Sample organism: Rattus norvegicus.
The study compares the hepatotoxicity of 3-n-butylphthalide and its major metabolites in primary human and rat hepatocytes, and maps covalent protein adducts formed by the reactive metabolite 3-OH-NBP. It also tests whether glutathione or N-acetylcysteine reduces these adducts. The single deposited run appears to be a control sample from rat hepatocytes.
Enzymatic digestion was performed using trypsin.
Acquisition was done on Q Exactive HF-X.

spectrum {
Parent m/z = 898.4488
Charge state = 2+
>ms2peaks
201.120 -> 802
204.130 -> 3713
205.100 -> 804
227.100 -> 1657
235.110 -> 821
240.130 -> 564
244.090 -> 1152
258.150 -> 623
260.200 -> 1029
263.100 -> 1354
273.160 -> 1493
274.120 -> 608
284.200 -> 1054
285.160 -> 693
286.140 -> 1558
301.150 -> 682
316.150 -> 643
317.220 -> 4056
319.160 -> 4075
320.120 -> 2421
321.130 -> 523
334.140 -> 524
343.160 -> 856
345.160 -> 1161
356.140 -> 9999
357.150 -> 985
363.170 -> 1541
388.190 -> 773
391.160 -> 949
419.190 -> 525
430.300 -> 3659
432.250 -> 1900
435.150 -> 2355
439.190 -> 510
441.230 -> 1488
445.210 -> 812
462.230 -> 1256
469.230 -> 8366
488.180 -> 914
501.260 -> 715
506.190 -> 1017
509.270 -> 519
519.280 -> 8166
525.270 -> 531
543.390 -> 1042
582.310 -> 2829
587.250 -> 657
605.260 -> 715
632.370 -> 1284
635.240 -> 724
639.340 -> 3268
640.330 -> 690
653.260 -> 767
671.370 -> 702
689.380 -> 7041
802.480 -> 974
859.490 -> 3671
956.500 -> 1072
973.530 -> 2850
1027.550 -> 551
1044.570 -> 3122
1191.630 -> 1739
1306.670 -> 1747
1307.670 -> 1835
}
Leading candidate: VADGFDFANGIGISLDGK - 99%
Modifications: none | Molecular formula: C80H122N20O27 | Precursor mass error: +2.3 ppm | Intensity explained: 44% | Bond coverage: 13 of 17 | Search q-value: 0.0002 | Observed mass: 1794.883 Da | Order not shown by the fragments: V1-D3, D16-K18
Fragment ions: 319.16 y3, 432.25 y4, 519.28 y5, 632.37 y6, 689.38 y7, 802.48 y8, 859.49 y9, 973.53 y10, 1044.57 y11, 1191.63 y12, 1306.67 y13, 286.14 b3, 343.16 b4, 605.26 b6, 301.15 y3-H2O, 501.26 y5-H2O, 671.37 y7-H2O, 956.50 y10-NH3, 1027.55 y11-NH3, 587.25 b6-H2O, 258.15 a3, 284.20 internal IGI, 316.15 internal SLD, 334.14 internal DFA, 391.16 internal ADGF, 435.15 internal DGFD, 1307.67 y13 13C